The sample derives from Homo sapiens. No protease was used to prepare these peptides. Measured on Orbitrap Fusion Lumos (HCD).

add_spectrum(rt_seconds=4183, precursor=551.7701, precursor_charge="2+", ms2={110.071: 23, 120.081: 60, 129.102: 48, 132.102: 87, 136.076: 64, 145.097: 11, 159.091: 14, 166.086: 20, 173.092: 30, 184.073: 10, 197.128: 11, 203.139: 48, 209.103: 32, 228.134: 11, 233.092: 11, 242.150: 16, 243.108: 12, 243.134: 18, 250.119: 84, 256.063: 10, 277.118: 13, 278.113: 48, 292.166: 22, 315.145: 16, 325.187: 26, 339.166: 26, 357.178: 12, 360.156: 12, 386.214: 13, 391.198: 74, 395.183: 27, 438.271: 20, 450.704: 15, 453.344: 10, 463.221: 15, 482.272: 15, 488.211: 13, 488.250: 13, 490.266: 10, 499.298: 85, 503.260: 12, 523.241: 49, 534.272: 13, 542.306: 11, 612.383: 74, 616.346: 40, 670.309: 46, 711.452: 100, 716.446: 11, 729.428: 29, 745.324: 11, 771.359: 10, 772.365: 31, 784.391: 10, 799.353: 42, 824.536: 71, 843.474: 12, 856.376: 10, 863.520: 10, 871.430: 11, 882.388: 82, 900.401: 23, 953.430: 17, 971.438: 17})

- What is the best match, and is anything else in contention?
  {"AHWQFETAL": 0.99}

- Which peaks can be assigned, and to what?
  {"H immonium": 110.07, "F immonium": 120.08, "y1": 132.10, "W immonium": 159.09, "y2": 203.14, "b2": 209.10, "b3": 395.18, "b7(2+)": 450.70, "b4": 523.24, "b5": 670.31, "a6": 771.36, "b6": 799.35, "b7-H2O": 882.39, "b7": 900.40, "b8-H2O": 953.43, "b8": 971.44}

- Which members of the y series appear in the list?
  y1 and y2.

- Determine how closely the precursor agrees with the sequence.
  A theoretical m/z of 551.7694 puts the error at +1.2 ppm.